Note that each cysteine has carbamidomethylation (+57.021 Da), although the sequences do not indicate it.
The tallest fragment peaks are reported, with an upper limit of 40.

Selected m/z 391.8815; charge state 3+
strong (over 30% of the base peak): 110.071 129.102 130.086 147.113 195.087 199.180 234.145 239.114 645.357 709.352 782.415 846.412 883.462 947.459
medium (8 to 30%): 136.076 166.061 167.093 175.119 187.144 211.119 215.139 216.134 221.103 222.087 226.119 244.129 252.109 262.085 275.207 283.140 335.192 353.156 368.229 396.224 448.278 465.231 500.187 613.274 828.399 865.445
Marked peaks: 147.113: y(1)+, 234.145: y(2)+, 335.192: y(3)+, 448.278: y(4)+, 709.352: y(6)+, 846.412: y(7)+, 947.459: y(8)+, 129.102: y(1)-H2O+, 130.086: y(1)-NH3+, 216.134: y(2)-H2O+, 645.357: y(6)-CH4SO+, 782.415: y(7)-CH4SO+, 828.399: y(7)-H2O+, 883.462: y(8)-CH4SO+, 465.231: y(8)-H2O++, 199.180: a(2)+, 187.144: internal IT-CO, 211.119: internal TH-CO, 215.139: internal IT, 221.103: internal TH-H2O, 239.114: internal TH, 252.109: internal HN, 262.085: internal NM[Oxidation], 353.156: internal THN, 110.071: Imm-H
Possible sequences:
1) LITHNM[Oxidation]LTSK (99%)
PTMs: oxidation on M6
Monoisotopic mass: 1172.6223 Da
Precursor mass error: +0.3 ppm
Intensity explained: 81%
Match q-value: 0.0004
Neutral mass: 1172.623 Da

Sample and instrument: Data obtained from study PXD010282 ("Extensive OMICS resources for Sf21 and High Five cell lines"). Species in the dataset: Spodoptera frugiperda and Trichoplusia ni. Recorded for this sample: strain: Sf21; material: cells; extract: tryptic peptides, high pH reversed-phase prefractionated; method: MaxQuant Andromeda peak list, HCD FTMS. Proteolysis was carried out with trypsin. Peaks come from MaxQuant's processed lists, in which most multiply charged fragments are given as 1+.